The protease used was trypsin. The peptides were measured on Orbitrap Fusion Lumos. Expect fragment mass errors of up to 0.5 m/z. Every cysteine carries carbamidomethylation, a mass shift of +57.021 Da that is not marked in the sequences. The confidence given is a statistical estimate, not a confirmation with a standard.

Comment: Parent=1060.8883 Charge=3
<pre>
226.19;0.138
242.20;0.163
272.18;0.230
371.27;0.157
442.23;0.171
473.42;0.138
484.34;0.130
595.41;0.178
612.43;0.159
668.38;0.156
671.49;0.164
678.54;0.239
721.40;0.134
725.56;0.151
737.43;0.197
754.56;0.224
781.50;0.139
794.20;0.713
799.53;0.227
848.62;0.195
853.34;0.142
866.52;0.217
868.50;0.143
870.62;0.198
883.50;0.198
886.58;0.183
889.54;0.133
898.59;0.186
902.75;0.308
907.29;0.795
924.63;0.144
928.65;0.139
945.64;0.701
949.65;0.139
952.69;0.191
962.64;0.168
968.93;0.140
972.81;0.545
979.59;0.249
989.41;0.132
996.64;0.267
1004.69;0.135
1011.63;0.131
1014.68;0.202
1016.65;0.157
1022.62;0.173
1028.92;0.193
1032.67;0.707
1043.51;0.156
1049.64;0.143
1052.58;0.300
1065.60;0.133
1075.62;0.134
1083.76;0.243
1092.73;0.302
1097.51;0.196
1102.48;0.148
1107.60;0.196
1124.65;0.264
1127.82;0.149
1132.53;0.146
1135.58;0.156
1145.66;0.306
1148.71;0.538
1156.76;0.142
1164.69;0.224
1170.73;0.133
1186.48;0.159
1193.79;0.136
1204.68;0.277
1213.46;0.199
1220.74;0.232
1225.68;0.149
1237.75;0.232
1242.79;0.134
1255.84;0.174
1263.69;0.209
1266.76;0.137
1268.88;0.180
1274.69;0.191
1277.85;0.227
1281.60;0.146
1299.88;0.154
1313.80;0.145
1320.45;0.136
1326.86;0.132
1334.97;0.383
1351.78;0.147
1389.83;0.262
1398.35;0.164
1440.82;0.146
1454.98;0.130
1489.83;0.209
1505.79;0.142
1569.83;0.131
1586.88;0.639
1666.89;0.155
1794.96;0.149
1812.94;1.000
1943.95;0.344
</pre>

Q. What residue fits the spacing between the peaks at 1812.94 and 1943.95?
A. With a residue mass of 131.04, methionine (M) matches the gap of 131.01.

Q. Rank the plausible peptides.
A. {"EAALQNQQIQIMPEPTNEISPGIFQKKQ": "99%"}

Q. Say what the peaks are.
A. y5 678.54; y7 848.62; y8 945.64; y8^2+ 473.42; y9 1032.67; y10 1145.66; y11 1274.69; y13 1489.83; y14 1586.88; y14^2+ 794.20; y16 1812.94; y16^2+ 907.29; y17 1943.95; y17^2+ 972.81; y22^2+ 1277.85; y23^2+ 1334.97; b3 272.18; b8 883.50; b9 996.64; b10 1124.65; b11 1237.75; y9-H2O 1014.68; y22-H2O^2+ 1268.88; b7-H2O 737.43; b8-NH3 866.52; b9-NH3 979.59; b10-NH3 1107.60; b11-NH3 1220.74; b12-NH3 1351.78; b25^2+ or y24-H2O^2+ 1389.83

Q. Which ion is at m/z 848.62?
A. The peak at m/z 848.62 belongs to y7, i.e. the last 7 residues (GIFQKKQ), charge 1+.

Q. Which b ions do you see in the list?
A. b3, b8, b9, b10 and b11.